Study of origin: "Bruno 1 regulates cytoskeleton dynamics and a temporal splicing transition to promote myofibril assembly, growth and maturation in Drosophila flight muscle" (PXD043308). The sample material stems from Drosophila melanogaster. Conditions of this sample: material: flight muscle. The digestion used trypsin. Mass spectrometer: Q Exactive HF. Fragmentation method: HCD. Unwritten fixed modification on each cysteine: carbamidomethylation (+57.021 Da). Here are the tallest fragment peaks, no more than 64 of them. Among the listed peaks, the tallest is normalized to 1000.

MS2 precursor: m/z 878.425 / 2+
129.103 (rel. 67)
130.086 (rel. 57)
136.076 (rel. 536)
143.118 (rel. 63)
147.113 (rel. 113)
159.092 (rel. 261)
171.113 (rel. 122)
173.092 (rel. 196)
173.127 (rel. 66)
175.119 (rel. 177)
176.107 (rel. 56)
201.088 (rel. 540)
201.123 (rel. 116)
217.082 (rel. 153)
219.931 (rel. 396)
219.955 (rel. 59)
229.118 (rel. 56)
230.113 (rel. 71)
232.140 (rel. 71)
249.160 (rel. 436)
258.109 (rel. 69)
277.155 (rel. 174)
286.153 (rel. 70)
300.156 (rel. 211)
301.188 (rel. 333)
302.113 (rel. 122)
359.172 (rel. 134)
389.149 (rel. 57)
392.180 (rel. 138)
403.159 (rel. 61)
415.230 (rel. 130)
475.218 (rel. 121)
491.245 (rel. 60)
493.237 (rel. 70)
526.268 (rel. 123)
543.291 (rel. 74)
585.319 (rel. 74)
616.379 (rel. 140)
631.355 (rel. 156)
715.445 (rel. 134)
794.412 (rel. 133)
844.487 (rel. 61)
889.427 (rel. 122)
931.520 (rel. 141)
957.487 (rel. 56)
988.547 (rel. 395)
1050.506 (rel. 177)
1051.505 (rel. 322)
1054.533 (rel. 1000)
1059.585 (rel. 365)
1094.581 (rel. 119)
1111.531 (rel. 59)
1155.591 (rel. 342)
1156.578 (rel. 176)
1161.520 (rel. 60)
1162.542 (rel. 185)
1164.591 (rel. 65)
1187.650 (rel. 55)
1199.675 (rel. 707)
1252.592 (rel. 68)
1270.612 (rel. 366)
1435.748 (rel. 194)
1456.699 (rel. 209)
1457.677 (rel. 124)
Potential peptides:
  AEVWDTPYYTNQLR [99%]
Chemical formula: C80H114N20O25
Calculated monoisotopic mass: 1754.8264 Da
Matched intensity: 37%
Cleavages seen: 9 of 13
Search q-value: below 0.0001
Protein match: SD07787p (Mipep, Q8T8Q1)
Peak assignments: 136.076 immonium Y, 159.092 immonium W, 173.092 a2, 175.119 y1, 201.088 b2, 300.156 b3, 403.159 int(WDT), 631.355 y5, 794.412 y6, 957.487 y7, 1054.533 y8, 1155.591 y9, 1252.592 y10-H2O, 1270.612 y10, 1456.699 y11